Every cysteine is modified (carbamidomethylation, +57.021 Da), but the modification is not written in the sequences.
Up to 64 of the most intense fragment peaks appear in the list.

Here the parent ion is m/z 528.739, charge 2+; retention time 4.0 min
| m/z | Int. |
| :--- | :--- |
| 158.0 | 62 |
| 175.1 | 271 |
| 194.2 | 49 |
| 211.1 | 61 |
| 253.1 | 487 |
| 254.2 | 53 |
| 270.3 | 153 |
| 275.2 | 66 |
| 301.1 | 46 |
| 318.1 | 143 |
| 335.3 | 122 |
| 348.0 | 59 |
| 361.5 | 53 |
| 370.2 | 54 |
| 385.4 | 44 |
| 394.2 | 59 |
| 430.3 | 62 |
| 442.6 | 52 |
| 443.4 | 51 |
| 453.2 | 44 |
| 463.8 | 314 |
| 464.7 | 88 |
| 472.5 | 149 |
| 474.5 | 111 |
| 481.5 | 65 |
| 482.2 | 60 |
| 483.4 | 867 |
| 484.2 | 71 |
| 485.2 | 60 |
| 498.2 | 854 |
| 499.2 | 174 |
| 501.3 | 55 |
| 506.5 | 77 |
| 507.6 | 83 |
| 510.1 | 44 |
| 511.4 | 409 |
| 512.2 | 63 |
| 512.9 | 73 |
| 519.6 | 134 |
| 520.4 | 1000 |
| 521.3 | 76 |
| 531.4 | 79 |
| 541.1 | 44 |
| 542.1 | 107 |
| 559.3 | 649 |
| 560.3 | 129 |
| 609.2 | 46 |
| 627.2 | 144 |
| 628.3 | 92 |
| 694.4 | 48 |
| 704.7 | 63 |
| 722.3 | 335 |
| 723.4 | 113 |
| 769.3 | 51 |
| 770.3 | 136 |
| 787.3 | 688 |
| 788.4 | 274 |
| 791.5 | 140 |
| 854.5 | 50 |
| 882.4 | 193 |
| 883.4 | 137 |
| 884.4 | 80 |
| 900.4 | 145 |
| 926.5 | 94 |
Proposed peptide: LRCEYCR 0.99
Modified residues: only the fixed ones
Chemical formula: C42H69N15O13S2
Calculated mass: 1055.4641 Da
Share of listed intensity explained: 52%
From protein: Uncharacterized protein (Tb04.3I12.370, Q583E9)
Protein positions: 70-76
Species: Trypanosoma brucei
Observed mass: 1055.463 Da
Interpreted peaks: 158.0 = y1-NH3; 175.1 = y1; 253.1 = b2-NH3; 270.3 = b2; 318.1 = y2-NH3; 335.3 = y2; 394.2 = y5^2; 430.3 = b3; 472.5 = y6^2; 498.2 = y3; 499.2 = y3 isotope; 519.6 = prec-H2O^2; 559.3 = b4; 560.3 = b4 isotope; 609.2 = y4-H2O; 627.2 = y4; 722.3 = b5; 723.4 = b5 isotope; 769.3 = y5-H2O; 770.3 = y5-NH3; 787.3 = y5; 788.4 = y5 isotope; 882.4 = b6; 883.4 = b6 isotope

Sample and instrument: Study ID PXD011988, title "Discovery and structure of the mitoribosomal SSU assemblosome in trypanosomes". Organism: Trypanosoma brucei brucei TREU927. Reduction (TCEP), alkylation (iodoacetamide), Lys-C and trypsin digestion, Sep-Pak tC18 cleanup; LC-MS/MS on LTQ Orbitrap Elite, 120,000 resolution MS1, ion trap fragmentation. Recorded for this sample: strain: TREU927; material: affinity-purified mitoribosomal small subunit assembly intermediate. Protease for the digest: trypsin. Instrument for these spectra: LTQ Orbitrap Elite. Fragment m/z values are accurate only to about 0.5.